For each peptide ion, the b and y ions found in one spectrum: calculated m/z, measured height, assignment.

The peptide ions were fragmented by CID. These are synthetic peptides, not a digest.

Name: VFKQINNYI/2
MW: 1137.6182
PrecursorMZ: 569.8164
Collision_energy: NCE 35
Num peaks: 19
247.144 22 b2
252.152 1 b4²⁺
295.165 33 y2
375.239 9 b3
409.208 10 y3
422.737 4 b7²⁺
446.748 1 y7²⁺
503.298 16 b4
504.269 100 b8²⁺
520.282 7 y8²⁺
523.251 51 y4
616.382 80 b5
636.335 6 y5
730.425 28 b6
764.394 24 y6
844.468 38 b7
892.489 72 y7
1007.531 25 b8
1039.557 6 y8

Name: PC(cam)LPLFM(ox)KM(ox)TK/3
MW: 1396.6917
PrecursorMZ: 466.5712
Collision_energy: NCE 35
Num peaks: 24
147.113 2 y1
198.102 1 y3²⁺
248.160 3 y2
258.091 25 b2
262.149 1 y4²⁺
335.667 9 y5²⁺
371.175 24 b3
395.196 11 y3
409.201 23 y6²⁺
502.259 1 b8²⁺
514.269 51 y8²⁺
523.291 21 y4
570.811 59 y9²⁺
575.776 3 b9²⁺
581.312 50 b5
626.300 5 b10²⁺
650.827 100 y10²⁺
670.326 20 y5
728.380 17 b6
817.395 10 y6
875.415 3 b7
930.479 1 y7
1003.510 2 b8
1027.531 6 y8

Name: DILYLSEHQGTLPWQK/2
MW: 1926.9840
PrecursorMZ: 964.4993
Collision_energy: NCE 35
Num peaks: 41
275.171 2 y2
342.202 10 b3
461.251 6 y3
479.261 1 y8²⁺
486.245 1 b8²⁺
505.266 11 b4
547.791 2 y9²⁺
558.303 100 y4
578.785 1 b10²⁺
612.312 1 y10²⁺
618.350 7 b5
629.309 1 b11²⁺
655.828 6 y11²⁺
671.388 14 y5
685.851 1 b12²⁺
705.382 2 b6
712.370 10 y12²⁺
734.378 1 b13²⁺
772.435 5 y6
793.902 28 y13²⁺
827.417 1 b14²⁺
829.457 30 y7
834.424 3 b7
850.444 21 y14²⁺
891.446 4 b15²⁺
906.986 13 y15²⁺
957.515 1 y8
971.483 6 b8
1094.574 37 y9
1099.542 29 b9
1156.563 9 b10
1223.617 14 y10
1257.611 20 b11
1310.649 54 y11
1370.695 92 b12
1423.733 21 y12
1467.748 2 b13
1586.796 9 y13
1653.827 13 b14
1699.880 1 y14
1781.886 6 b15

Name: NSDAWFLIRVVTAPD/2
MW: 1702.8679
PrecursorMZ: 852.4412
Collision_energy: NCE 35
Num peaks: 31
302.135 9 y3
317.109 1 b3
379.214 1 y7²⁺
388.146 1 b4
403.182 3 y4
492.298 1 y9²⁺
502.251 2 y5
552.285 1 b9²⁺
574.226 2 b5
601.319 2 y6
651.354 2 b11²⁺
694.390 2 y12²⁺
701.878 6 b12²⁺
721.294 7 b6
737.396 15 b13²⁺
751.904 2 y13²⁺
757.420 13 y7
785.922 50 b14²⁺
795.420 7 y14²⁺
834.378 25 b7
870.504 2 y8
947.462 4 b8
983.588 3 y9
1103.563 4 b9
1130.657 3 y10
1202.632 3 b10
1301.700 19 b11
1316.736 1 y11
1387.773 1 y12
1402.748 17 b12
1473.785 100 b13

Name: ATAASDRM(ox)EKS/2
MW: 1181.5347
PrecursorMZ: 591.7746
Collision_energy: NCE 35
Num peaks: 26
173.092 4 b2
234.145 10 y2
244.129 8 b3
315.166 12 b4
333.666 1 y5²⁺
363.187 3 y3
391.179 1 y6²⁺
402.198 1 b5
410.685 2 b8²⁺
434.695 6 y7²⁺
470.214 15 y8²⁺
475.206 7 b9²⁺
505.732 49 y9²⁺
510.223 7 y4
517.225 30 b6
539.253 100 b10²⁺
556.256 28 y10²⁺
666.324 59 y5
673.326 8 b7
781.351 6 y6
820.362 10 b8
868.383 24 y7
939.420 9 y8
949.404 39 b9
1010.457 8 y9
1077.499 3 b10